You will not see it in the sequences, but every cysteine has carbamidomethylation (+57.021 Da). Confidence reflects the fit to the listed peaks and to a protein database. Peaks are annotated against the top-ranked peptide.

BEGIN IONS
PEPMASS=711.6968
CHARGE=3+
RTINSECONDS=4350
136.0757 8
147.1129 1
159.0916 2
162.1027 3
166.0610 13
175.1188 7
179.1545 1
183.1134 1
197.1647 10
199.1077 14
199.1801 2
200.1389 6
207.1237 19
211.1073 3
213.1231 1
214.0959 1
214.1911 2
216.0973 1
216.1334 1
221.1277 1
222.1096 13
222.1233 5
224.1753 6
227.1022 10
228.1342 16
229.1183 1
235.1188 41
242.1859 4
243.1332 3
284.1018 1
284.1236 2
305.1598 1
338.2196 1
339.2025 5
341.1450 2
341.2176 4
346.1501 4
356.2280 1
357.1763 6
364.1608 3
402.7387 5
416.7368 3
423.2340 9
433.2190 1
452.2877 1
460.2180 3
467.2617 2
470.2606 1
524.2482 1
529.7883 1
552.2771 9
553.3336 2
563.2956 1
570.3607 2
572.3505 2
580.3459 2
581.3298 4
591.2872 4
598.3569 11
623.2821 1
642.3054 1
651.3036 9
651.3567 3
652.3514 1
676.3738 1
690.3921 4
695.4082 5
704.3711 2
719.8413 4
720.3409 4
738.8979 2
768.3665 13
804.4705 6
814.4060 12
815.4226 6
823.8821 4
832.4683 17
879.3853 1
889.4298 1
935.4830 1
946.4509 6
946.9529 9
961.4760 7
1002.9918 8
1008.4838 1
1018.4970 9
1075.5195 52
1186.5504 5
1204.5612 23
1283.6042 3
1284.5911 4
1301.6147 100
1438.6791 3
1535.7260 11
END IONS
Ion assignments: y1 = 175.12, y3 = 423.23, y4 = 552.28, y6 = 814.41, y7 = 961.48, y8 = 1018.50, y9 = 1075.52, y10 = 1204.56, y11 = 1301.61, y12 = 1438.68, y12++ = 719.84, y13 = 1535.73, y13++ = 768.37, y15++ = 889.43, y16++ = 946.45, y17++ = 1002.99, b2 = 242.19, b3 = 356.23, b5 = 598.36, b6 = 695.41, b7 = 832.47, b7++ = 416.74, b9++ = 529.79, y2-NH3 = 305.16, y10-H2O = 1186.55, y11-H2O = 1283.60, y11-NH3 = 1284.59, y11-H2O++ = 642.31, y14-H2O++ = 823.88, b2-H2O = 224.18, b3-H2O = 338.22, b3-NH3 = 339.20, b4-NH3 = 452.29, b5-H2O = 580.35, b5-NH3 = 581.33, a2 = 214.19, a5 = 570.36, a7 = 804.47, int. EP-CO = 199.11, int. LN-CO = 200.14, int. PH-CO = 207.12, int. VE-H2O = 211.11, int. EP = 227.10, int. LN = 228.13, int. VE = 229.12, int. PH = 235.12, int. LE = 243.13, int. PEG = 284.12, int. PEGG = 341.15, int. LNL = 341.22, int. EPH-H2O = 346.15, int. NLE = 357.18, int. EPH = 364.16, int. LNLE = 470.26, imm. Y = 136.08, y12++ M+1 = 720.34, y16++ M+1 = 946.95
Best candidate: KLNLEPHPEGGFYVETFR (0.99)
Mods: none | Precursor mass error: -0.2 ppm | Source protein: DUF985 domain-containing protein (KK1_004103, A0A151SSK7) | Residues: 11-28 | Species: Cajanus cajan | Order taken from the database: L4-E5, Y13-V14, T16-F17

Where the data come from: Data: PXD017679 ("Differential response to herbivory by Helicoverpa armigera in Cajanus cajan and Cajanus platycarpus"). Taxonomy: Cajanus cajan. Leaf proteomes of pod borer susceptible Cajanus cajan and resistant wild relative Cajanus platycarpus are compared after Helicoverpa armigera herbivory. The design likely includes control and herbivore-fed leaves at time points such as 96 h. Recorded for this sample: material: leaf. The peptides result from digestion with trypsin. What were the spectra measured on? Q Exactive HF.